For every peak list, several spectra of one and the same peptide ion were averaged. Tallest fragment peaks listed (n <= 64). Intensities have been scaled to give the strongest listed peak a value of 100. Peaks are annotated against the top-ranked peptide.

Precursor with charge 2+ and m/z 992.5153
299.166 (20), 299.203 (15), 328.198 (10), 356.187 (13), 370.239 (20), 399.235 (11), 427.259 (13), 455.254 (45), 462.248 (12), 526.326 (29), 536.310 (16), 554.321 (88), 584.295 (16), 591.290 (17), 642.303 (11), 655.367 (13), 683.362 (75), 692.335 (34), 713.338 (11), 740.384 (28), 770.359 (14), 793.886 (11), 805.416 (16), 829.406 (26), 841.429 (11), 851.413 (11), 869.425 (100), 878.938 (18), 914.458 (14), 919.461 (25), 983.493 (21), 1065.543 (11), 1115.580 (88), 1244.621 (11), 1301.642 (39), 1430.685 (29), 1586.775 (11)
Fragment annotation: 462.248 y4 | 591.290 y5 | 692.335 y6 | 805.416 y7 | 919.461 y8 | 1115.580 y10 | 1244.621 y11 | 1301.642 y12 | 1430.685 y13 | 1586.775 y15 | 793.886 y15^2 | 829.406 y16^2 | 878.938 y17^2 | 914.458 y18^2 | 455.254 b6 | 554.321 b7 | 683.362 b8 | 740.384 b9 | 869.425 b10 | 1065.543 b12 | 536.310 b7-H2O | 851.413 b10-H2O | 427.259 a6 | 526.326 a7 | 655.367 a8 | 841.429 a10 | 983.493 p-H2O^2 | 299.166 internal AVAG
Top hit: GVAVAGVEGEPVNLTEDVTK (confidence 0.99)
Modified residues: none; Monoisotopic mass: 1983.0161 Da; Backbone bonds with an ion: 14 of 19; Residues whose order the peaks leave open: G1-V2, P11-V12, D17-K20

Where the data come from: This one is from Zea mays. Fragmentation mode: CID.